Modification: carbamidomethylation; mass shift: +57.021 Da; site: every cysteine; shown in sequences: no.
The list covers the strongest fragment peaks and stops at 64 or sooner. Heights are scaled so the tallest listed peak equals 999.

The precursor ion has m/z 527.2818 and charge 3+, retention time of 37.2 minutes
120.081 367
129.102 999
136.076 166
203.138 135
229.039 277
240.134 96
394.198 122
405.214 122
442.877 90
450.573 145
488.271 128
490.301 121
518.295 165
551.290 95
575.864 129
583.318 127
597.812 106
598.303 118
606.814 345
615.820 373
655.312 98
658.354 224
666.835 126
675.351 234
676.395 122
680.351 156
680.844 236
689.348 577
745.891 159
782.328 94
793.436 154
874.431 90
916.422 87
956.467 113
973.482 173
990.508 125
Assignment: KKGSEQESVKEFLA
Posterior probability: 99%
Molecular formula: C69H114N18O24
Theoretical neutral mass: 1578.8253 Da
Backbone bonds with an ion: 9 of 13
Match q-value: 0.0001
From protein: cAMP-dependent protein kinase catalytic subunit alpha (PRKACA, P17612)
Protein's organism: Homo sapiens
Neutral mass: 1578.824 Da
Residues whose order the peaks leave open: G3-Q6
Peak annotations: imm F = 120.08, b2++ = 129.10, y2 = 203.14, b7++ = 394.20, KEFL internal = 518.30, b10++ = 551.29, b11-H2O++ = 606.81, b11++ = 615.82, b6 = 658.35, b12-H2O++ = 680.35, b12-NH3++ = 680.84, b12++ = 689.35, b13++ = 745.89, y7 = 793.44, b8 = 874.43, b9-NH3 = 956.47, b9 = 973.48

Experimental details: Taxonomy: Homo sapiens. Experimental condition: material: frontal cortex; clinical group: Alzheimer's disease. The sample was digested using Lys-N. Instrument used: Orbitrap Eclipse. Fragmentation used: HCD.